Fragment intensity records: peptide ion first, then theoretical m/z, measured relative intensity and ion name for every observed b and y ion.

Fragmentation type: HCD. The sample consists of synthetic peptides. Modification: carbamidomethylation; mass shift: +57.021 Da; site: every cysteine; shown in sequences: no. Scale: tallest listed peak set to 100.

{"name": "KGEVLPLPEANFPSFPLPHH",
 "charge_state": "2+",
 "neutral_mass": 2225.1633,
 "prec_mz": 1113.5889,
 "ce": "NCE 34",
 "mz": [156.077, 186.124, 293.136, 315.166, 390.188, 414.235, 503.272, 527.319, 600.325, 624.372, 648.353, 737.456, 745.365, 747.394, 834.426, 850.433, 906.975, 931.478, 963.551, 1034.588, 1078.547, 1148.631, 1192.590, 1263.627, 1295.699, 1489.722, 1699.859],
 "I": [60, 7, 11, 31, 100, 36, 3, 84, 53, 21, 2, 43, 12, 14, 3, 5, 4, 44, 5, 5, 15, 6, 8, 10, 7, 23, 4],
 "ion": ["y1", "b2", "y2", "b3", "y3", "b4", "y4", "b5", "y5", "b6", "b12(2+)", "b7", "y13(2+)", "y6", "y7", "y15(2+)", "y16(2+)", "y8", "b9", "b10", "y9", "b11", "y10", "y11", "b12", "y13", "y15"]}

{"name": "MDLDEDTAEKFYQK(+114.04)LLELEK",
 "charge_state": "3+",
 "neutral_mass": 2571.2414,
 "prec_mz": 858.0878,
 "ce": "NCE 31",
 "mz": [147.113, 247.075, 276.155, 360.159, 389.239, 475.186, 493.798, 518.282, 557.827, 604.228, 631.366, 639.359, 712.893, 719.255, 744.450, 776.940, 841.462, 876.980, 914.907, 927.504, 985.017, 986.588, 1049.539, 1107.052, 1114.647, 1163.594, 1213.575, 1221.108, 1277.710, 1295.546, 1424.778, 1552.873, 1681.916],
 "I": [11, 96, 12, 19, 19, 21, 3, 20, 3, 6, 23, 3, 4, 4, 20, 16, 18, 25, 3, 43, 54, 17, 62, 100, 12, 53, 3, 49, 16, 3, 11, 4, 2],
 "ion": ["y1", "b2", "y2", "b3", "y3", "b4", "y7(2+)", "y4", "y8(2+)", "b5", "y5", "y9(2+)", "y10(2+)", "b6", "y6", "y11(2+)", "y12(2+)", "y13(2+)", "b14(2+)", "y14(2+)", "y15(2+)", "y7", "y16(2+)", "y17(2+)", "y8", "y18(2+)", "b19(2+)", "y19(2+)", "y9", "b11", "y10", "y11", "y12"]}

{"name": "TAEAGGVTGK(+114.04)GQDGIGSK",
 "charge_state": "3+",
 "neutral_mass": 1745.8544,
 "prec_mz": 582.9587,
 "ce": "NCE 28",
 "mz": [147.113, 173.092, 234.145, 291.166, 302.135, 373.172, 404.250, 430.193, 461.272, 487.215, 493.749, 502.262, 522.259, 530.773, 576.299, 581.297, 586.283, 630.831, 659.341, 687.331, 687.852, 704.357, 723.371, 744.352, 761.379, 787.892, 823.411, 1003.517, 1043.512, 1060.538, 1161.586],
 "I": [4, 89, 4, 23, 27, 9, 3, 2, 16, 2, 1, 7, 1, 15, 12, 43, 5, 13, 17, 3, 65, 6, 79, 2, 50, 100, 19, 5, 1, 19, 20],
 "ion": ["y1", "b2", "y2", "y3", "b3", "b4", "y4", "b5", "y5", "b6", "b10(2+)", "y9(2+)", "b11(2+)", "y10(2+)", "y6", "y11(2+)", "b7", "y12(2+)", "y13(2+)", "b8", "y14(2+)", "y7", "y15(2+)", "b9", "y8", "y16(2+)", "y17(2+)", "y9", "b11", "y10", "y11"]}

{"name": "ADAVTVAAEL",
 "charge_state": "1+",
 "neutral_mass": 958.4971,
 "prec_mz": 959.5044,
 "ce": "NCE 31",
 "mz": [187.071, 258.108, 357.177, 458.225, 557.293, 628.330, 699.367],
 "I": [14, 100, 74, 88, 42, 40, 19],
 "ion": ["b2", "b3", "b4", "b5", "b6", "b7", "b8"]}

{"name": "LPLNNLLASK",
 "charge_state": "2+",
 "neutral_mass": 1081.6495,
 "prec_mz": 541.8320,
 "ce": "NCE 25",
 "mz": [147.113, 211.144, 234.145, 305.182, 324.228, 418.266, 436.764, 485.290, 531.350, 552.314, 645.393, 665.398, 759.436, 872.520, 969.573],
 "I": [2, 9, 5, 4, 2, 2, 2, 100, 1, 1, 2, 1, 8, 11, 6],
 "ion": ["y1", "b2", "y2", "y3", "b3", "y4", "y8(2+)", "y9(2+)", "y5", "b5", "y6", "b6", "y7", "y8", "y9"]}

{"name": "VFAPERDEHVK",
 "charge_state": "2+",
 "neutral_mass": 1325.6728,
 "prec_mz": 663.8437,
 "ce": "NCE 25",
 "mz": [147.113, 246.181, 247.144, 318.181, 383.240, 392.209, 505.257, 512.283, 540.775, 541.257, 544.277, 590.791, 614.309, 783.411, 815.405, 944.447, 1009.506, 1080.543, 1081.506, 1180.575, 1227.612],
 "I": [14, 25, 26, 13, 12, 1, 35, 28, 39, 100, 2, 82, 19, 4, 31, 19, 23, 15, 34, 16, 2],
 "ion": ["y1", "y2", "b2", "b3", "y3", "y6(2+)", "y8(2+)", "y4", "y9(2+)", "b9(2+)", "b5", "b10(2+)", "y10(2+)", "y6", "b7", "b8", "y8", "y9", "b9", "b10", "y10"]}

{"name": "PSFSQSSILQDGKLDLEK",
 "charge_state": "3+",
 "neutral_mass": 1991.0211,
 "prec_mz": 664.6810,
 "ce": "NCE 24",
 "mz": [147.113, 185.092, 276.155, 332.160, 389.239, 401.737, 419.193, 459.251, 504.266, 523.280, 547.251, 579.822, 617.350, 634.283, 636.364, 679.880, 721.315, 723.396, 745.445, 787.425, 802.402, 830.941, 834.399, 858.944, 904.475, 917.494, 923.465, 947.991, 1045.552, 1075.542, 1158.636, 1190.569, 1445.785],
 "I": [13, 35, 4, 8, 13, 13, 7, 4, 5, 9, 7, 19, 8, 4, 5, 13, 8, 37, 1, 23, 23, 65, 15, 1, 100, 19, 8, 81, 12, 3, 9, 4, 1],
 "ion": ["y1", "b2", "y2", "b3", "y3", "y7(2+)", "b4", "y8(2+)", "y4", "y9(2+)", "b5", "y10(2+)", "y5", "b6", "y11(2+)", "y12(2+)", "b7", "y13(2+)", "y6", "y14(2+)", "b15(2+)", "y15(2+)", "b8", "b16(2+)", "y16(2+)", "y8", "b17(2+)", "y17(2+)", "y9", "b10", "y10", "b11", "y13"]}

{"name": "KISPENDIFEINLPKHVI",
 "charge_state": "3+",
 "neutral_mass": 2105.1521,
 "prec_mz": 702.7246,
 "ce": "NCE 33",
 "mz": [132.102, 231.170, 242.186, 329.218, 353.734, 368.229, 392.695, 449.237, 467.298, 496.324, 522.772, 555.314, 587.293, 593.377, 669.357, 706.461, 784.384, 820.504, 889.478, 897.468, 932.994, 1044.536, 1062.631, 1173.579, 1209.699, 1400.706],
 "I": [12, 10, 19, 22, 5, 58, 8, 5, 11, 8, 5, 10, 10, 100, 7, 18, 64, 44, 14, 52, 21, 25, 22, 30, 21, 5],
 "ion": ["y1", "y2", "b2", "b3", "y6(2+)", "y3", "b7(2+)", "b8(2+)", "y8(2+)", "y4", "b9(2+)", "b5", "b10(2+)", "y5", "b6", "y6", "b7", "y7", "y15(2+)", "b8", "y16(2+)", "b9", "y9", "b10", "y10", "b12"]}

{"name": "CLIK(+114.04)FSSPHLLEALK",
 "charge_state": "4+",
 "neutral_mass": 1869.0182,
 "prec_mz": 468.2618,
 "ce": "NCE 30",
 "mz": [147.113, 260.197, 274.122, 315.176, 331.234, 343.726, 387.206, 412.255, 414.568, 433.229, 460.277, 460.782, 495.280, 504.298, 532.975, 547.814, 573.361, 592.798, 621.348, 629.344, 686.445, 742.417, 823.504, 920.556, 1007.588, 1094.620, 1241.689],
 "I": [40, 13, 81, 17, 13, 3, 34, 46, 3, 2, 16, 100, 28, 32, 24, 79, 35, 5, 83, 5, 37, 14, 17, 22, 5, 5, 3],
 "ion": ["y1", "y2", "b2", "b4(2+)", "y3", "y6(2+)", "b3", "y7(2+)", "y11(3+)", "b10(3+)", "y4", "y8(2+)", "y12(3+)", "y9(2+)", "y13(3+)", "y10(2+)", "y5", "b9(2+)", "y11(2+)", "b4", "y6", "y12(2+)", "y7", "y8", "y9", "y10", "y11"]}

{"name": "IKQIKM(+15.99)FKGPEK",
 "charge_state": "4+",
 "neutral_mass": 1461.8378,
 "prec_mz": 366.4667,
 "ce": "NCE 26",
 "mz": [147.113, 187.108, 215.618, 242.186, 276.155, 345.212, 353.200, 364.220, 365.207, 370.245, 373.208, 396.570, 407.894, 426.718, 430.230, 439.585, 450.592, 453.267, 483.329, 490.765, 545.826, 547.307, 558.325, 611.337, 705.393],
 "I": [13, 4, 6, 4, 2, 2, 3, 2, 2, 7, 6, 1, 6, 6, 19, 5, 100, 2, 1, 5, 1, 7, 3, 9, 2],
 "ion": ["y1", "y3(2+)", "y4(2+)", "b2", "y2", "b8(3+)", "y6(2+)", "b9(3+)", "y9(3+)", "b3", "y3", "b10(3+)", "y10(3+)", "y7(2+)", "y4", "b11(3+)", "y11(3+)", "b7(2+)", "b4", "y8(2+)", "b9(2+)", "y9(2+)", "y5", "y10(2+)", "y6"]}

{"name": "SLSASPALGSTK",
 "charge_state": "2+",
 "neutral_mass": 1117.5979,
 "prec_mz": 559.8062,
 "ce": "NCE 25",
 "mz": [147.113, 201.123, 248.160, 288.155, 335.193, 337.198, 359.193, 380.714, 392.214, 446.225, 459.748, 505.298, 516.290, 576.335, 673.388, 760.420, 831.457, 918.489],
 "I": [1, 93, 2, 22, 2, 7, 6, 11, 8, 10, 9, 4, 3, 3, 58, 39, 21, 100],
 "ion": ["y1", "b2", "y2", "b3", "y3", "y7(2+)", "b4", "y8(2+)", "y4", "b5", "y10(2+)", "y5", "y11(2+)", "y6", "y7", "y8", "y9", "y10"]}